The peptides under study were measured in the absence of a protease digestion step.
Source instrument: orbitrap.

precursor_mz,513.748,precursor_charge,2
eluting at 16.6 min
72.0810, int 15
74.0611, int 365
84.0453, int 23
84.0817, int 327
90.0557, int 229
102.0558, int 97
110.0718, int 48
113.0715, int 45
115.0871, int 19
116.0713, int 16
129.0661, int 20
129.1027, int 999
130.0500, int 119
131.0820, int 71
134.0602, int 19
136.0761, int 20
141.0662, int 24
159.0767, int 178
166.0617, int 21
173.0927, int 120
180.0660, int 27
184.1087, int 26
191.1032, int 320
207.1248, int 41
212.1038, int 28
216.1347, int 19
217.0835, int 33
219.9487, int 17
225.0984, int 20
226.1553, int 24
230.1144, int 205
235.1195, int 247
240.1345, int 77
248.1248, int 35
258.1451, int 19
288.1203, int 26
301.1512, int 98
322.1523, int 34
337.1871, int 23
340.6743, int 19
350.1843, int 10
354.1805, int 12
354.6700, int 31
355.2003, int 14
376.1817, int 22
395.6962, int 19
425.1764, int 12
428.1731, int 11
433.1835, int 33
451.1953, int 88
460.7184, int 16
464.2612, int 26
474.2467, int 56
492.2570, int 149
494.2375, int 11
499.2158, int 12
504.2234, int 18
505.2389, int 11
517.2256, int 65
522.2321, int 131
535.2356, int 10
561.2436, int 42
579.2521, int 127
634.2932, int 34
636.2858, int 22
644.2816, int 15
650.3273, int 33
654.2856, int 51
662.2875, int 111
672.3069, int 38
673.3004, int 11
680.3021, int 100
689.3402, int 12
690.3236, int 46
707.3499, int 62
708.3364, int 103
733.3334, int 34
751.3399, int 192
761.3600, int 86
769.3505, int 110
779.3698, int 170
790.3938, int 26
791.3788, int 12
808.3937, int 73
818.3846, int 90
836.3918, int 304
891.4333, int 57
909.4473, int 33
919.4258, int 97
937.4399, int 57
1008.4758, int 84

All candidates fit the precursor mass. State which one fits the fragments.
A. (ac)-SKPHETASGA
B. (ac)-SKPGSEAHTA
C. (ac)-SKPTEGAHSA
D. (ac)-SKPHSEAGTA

The answer is D.

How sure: 0.99
Marked peaks: 74.06 -> T immonium, 84.05 -> E-H2O immonium, 84.08 -> K-NH3 immonium, 90.06 -> y(1), 102.06 -> a(1), 110.07 -> H immonium, 129.07 -> int(AG), 130.05 -> b(1), 131.08 -> int(GT-CO), 141.07 -> int(GT-H2O), 159.08 -> int(GT), 173.09 -> y(2)-H2O, 191.10 -> y(2), 207.12 -> int(PH-CO), 217.08 -> int(SE), 225.10 -> int(HS), 226.16 -> int(KP), 230.11 -> y(3)-H2O, 235.12 -> int(PH), 240.13 -> b(2)-H2O, 248.12 -> y(3), 258.15 -> b(2), 288.12 -> int(SEA), 301.15 -> y(4)-H2O, 322.15 -> int(PHS), 337.19 -> b(3)-H2O, 354.67 -> b(6)++, 355.20 -> b(3), 425.18 -> int(HSEA), 451.20 -> int(PHSE), 464.26 -> a(4), 474.25 -> b(4)-H2O, 492.26 -> b(4), 505.24 -> precursor-NH3++, 517.23 -> y(6)-H2O, 522.23 -> int(PHSEA), 535.24 -> y(6), 579.25 -> int(PHSEAG), 654.29 -> y(7)-H2O, 690.32 -> b(6)-H2O, 708.34 -> b(6), 751.34 -> y(8)-H2O, 761.36 -> b(7)-H2O, 769.35 -> y(8), 779.37 -> b(7), 808.39 -> a(8), 818.38 -> b(8)-H2O, 836.39 -> b(8), 909.45 -> a(9), 919.43 -> b(9)-H2O, 937.44 -> b(9)